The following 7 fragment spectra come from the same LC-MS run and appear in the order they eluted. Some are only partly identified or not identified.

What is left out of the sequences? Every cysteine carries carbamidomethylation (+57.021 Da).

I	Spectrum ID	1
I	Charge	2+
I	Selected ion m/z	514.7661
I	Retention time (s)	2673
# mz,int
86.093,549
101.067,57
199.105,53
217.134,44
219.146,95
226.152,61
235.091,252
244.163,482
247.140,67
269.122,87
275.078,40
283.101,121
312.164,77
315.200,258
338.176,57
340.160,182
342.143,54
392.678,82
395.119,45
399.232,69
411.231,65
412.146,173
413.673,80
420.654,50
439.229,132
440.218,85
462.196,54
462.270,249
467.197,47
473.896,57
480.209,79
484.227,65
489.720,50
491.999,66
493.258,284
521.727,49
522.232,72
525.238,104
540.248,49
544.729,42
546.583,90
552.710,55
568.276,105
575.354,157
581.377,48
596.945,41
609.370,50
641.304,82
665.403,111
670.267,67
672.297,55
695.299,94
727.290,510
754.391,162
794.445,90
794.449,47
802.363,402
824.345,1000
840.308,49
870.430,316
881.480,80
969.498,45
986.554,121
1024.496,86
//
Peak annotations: 235.09: y2+; 802.36: y9+; 665.40: b8+; 794.45: b9+; 881.48: b10+
Match: ILPGGGAVESE [uncertain]

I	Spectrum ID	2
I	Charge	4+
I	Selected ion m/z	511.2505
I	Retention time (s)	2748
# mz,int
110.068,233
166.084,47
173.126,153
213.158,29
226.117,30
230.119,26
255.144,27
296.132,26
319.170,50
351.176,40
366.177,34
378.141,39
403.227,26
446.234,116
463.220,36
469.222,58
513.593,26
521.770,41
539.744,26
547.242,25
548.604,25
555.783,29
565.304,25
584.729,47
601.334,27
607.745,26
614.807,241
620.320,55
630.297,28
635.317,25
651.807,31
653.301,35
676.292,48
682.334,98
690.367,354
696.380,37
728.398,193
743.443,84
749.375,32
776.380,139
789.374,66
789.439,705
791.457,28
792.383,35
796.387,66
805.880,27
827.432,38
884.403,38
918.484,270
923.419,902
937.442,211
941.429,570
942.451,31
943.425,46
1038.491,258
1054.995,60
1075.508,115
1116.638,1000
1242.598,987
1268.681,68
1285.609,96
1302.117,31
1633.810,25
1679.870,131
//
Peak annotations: no ion series assigned
Match: no confident match

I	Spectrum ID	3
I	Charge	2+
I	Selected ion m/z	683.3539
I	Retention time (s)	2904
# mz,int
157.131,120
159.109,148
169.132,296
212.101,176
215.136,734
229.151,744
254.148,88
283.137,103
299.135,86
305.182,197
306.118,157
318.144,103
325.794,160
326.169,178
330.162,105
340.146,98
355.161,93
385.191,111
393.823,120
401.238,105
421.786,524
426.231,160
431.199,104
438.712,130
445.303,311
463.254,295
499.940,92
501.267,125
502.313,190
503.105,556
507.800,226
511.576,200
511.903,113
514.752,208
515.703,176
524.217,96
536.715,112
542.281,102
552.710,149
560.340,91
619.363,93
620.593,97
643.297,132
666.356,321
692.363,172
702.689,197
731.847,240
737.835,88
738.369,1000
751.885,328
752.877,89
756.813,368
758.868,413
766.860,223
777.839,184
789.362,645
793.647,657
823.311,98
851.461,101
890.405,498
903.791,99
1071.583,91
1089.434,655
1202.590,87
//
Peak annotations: no ion series assigned
Match: none found

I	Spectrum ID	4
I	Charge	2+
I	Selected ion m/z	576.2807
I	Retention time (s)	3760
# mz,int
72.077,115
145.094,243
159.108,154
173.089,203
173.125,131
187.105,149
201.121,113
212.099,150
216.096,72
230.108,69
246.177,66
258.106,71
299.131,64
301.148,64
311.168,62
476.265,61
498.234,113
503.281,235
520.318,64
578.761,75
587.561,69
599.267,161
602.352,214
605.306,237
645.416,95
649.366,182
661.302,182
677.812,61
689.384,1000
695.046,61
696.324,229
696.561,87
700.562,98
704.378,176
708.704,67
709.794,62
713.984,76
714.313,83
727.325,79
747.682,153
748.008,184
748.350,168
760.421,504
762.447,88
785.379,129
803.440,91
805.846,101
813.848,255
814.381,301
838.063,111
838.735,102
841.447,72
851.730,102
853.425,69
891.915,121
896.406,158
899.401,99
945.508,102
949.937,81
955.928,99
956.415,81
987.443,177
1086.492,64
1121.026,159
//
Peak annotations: 187.11: b2+; 748.35: b7+
Match: SVVDFEALSNA [outside chance]

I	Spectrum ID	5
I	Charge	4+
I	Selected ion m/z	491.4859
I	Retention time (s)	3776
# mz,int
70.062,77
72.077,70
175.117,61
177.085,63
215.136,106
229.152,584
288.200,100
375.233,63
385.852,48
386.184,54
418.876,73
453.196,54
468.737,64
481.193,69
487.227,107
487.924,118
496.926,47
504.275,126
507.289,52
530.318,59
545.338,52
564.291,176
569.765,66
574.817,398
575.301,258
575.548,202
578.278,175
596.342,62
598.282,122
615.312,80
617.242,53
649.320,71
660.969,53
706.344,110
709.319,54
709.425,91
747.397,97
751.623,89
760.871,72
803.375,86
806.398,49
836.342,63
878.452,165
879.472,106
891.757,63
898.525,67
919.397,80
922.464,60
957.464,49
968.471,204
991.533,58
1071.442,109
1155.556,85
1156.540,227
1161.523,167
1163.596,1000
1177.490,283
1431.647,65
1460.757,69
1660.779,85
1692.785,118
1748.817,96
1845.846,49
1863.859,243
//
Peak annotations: no ion series assigned
Match: unknown

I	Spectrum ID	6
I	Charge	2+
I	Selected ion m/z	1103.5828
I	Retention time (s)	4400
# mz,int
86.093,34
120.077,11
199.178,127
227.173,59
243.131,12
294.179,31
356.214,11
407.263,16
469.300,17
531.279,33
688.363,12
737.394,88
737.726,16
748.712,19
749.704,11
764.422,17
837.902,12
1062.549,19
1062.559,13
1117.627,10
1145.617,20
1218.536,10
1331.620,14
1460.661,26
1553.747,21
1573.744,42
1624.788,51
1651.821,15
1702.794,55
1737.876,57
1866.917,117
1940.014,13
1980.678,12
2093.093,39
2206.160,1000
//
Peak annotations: 294.18: y2+; 407.26: y3+; 764.42: y6+; 1553.75: y14+; 1624.79: y15+; 1737.88: y16+; 1866.92: y17+; 2093.09: y19+; 227.17: b2+; 469.30: b4+; 199.18: a2+; 2206.16: p+
Match: IILELANGPTTPEADEILFK with a sodium ion in place of a proton (+21.982 Da) (unlocalised) [uncertain]

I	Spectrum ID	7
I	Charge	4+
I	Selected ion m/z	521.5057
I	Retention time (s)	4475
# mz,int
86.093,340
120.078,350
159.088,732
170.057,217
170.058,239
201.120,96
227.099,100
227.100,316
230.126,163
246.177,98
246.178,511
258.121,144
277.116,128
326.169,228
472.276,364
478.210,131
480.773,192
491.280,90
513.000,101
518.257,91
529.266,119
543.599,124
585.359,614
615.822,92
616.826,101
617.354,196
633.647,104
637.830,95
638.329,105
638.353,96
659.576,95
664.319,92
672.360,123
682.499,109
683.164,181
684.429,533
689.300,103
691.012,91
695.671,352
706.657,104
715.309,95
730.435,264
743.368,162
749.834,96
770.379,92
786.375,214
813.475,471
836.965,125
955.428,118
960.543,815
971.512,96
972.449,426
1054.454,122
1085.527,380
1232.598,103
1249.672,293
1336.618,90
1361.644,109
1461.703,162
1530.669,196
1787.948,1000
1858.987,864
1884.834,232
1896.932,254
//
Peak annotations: 246.18: y2+; 472.28: y4+; 585.36: y5+; 684.43: y6+; 1896.93: y16+; 258.12: b2+; 715.31: b6+; 972.45: b8+; 1085.53: b9+; 1232.60: b10+; 749.83: b12++; 955.43: b8-NH3+; 478.21: b8-NH3++; 230.13: a2+; 326.17: internal PEV
Match: WADNLDKEIFEVIPEVK, carrying a calcium ion in place of two protons (+37.947 Da) at an undetermined site [probable]

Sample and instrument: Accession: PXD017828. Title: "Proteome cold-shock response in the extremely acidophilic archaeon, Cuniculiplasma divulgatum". Sample species: Cuniculiplasma divulgatum. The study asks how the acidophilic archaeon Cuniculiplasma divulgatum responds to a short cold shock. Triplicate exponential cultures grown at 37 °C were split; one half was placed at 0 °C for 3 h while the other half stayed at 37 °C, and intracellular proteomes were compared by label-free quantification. Sample conditions: strain: S5 (JCM 30642T); material: cells; medium: modified DSMZ medium 88. The digestion used trypsin.